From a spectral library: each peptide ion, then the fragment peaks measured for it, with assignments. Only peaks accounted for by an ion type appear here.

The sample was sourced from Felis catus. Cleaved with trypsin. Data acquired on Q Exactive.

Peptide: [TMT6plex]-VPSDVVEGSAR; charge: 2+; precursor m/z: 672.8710
158.093, 7% y1-NH3
175.119, 17% y1
229.132, 3% y2-NH3
230.170, 100% whole tag
282.108, 2% int PSD-H2O
300.119, 11% int PSD
301.244, 49% a1
329.239, 46% b1
373.180, 3% y4-NH3
390.210, 20% y4
399.188, 10% int PSDV
498.256, 4% int PSDVV
519.253, 4% y5
618.318, 3% y6
627.303, 2% int PSDVVE
628.351, 15% b4
663.864, 2% prec-H2O++
717.390, 21% y7
727.420, 9% b5
826.488, 5% b6
832.410, 3% y8
919.447, 5% y9
955.527, 4% b7
998.499, 4% y10-H2O
999.478, 3% y10-NH3
1016.501, 63% y10
Estimated probability: 99%

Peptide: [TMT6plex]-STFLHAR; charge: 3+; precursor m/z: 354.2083
110.072, 88% H immonium
112.087, 3% R-NH3 immonium
120.081, 100% F immonium
158.092, 7% y1-NH3
175.119, 58% y1
181.108, 6% int HA-CO
192.112, 26% y3++
209.104, 21% int HA
229.130, 4% y2-NH3
230.170, 41% whole tag
246.156, 52% y2
251.152, 3% int LH
289.206, 3% a1
317.202, 25% b1
366.189, 10% y3-NH3
383.215, 51% y3
390.254, 23% a2
400.239, 9% b2-H2O
418.250, 68% b2
496.296, 15% y4
537.322, 21% a3
547.308, 5% b3-H2O
565.321, 31% b3
Estimated probability: 99%

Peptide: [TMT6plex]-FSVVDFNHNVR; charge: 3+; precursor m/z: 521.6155
110.072, 100% H immonium
120.081, 64% F immonium
175.119, 20% y1
230.170, 55% whole tag
263.148, 11% y4++
274.187, 9% y2
377.238, 13% b1
388.231, 23% y3
464.271, 50% b2
525.289, 20% y4
535.345, 15% a3
563.339, 40% b3
639.331, 16% y5
777.435, 34% b5
901.426, 12% y7
Estimated probability: 99%

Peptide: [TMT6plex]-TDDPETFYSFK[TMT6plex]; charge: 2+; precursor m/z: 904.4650
120.081, 8% F immonium
136.076, 8% Y immonium
227.103, 6% int PE
230.170, 60% whole tag
303.223, 6% a1
328.152, 7% int PET
331.218, 9% b1
376.276, 24% y1
446.245, 29% b2
523.347, 9% y2
561.272, 100% b3
610.376, 17% y3
773.447, 9% y4
787.366, 6% b5
860.422, 2% a6
888.411, 5% b6
895.454, 7% prec-H2O++
920.500, 6% y5
1021.551, 6% y6
1035.479, 4% b7
1198.547, 2% b8
1247.652, 36% y8
1285.570, 2% b9
1362.671, 4% y9
Estimated probability: 99%

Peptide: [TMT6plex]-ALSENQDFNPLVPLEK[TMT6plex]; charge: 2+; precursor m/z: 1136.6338
120.081, 12% F immonium
183.149, 3% int PL-CO
211.144, 4% int PL
230.170, 60% whole tag
273.213, 4% a1
301.208, 18% b1
376.276, 25% y1
414.292, 15% b2
473.331, 3% a3
501.323, 11% b3
505.314, 12% y2
630.364, 11% b4
715.456, 100% y4
814.510, 9% y5
844.466, 4% a6
872.456, 10% b6
987.488, 25% b7
1024.665, 13% y7
1134.557, 8% b8
1231.564, 4% b9-NH3
1248.608, 29% b9
1345.656, 3% b10
1458.729, 9% b11
1557.781, 10% b12
Estimated probability: 99%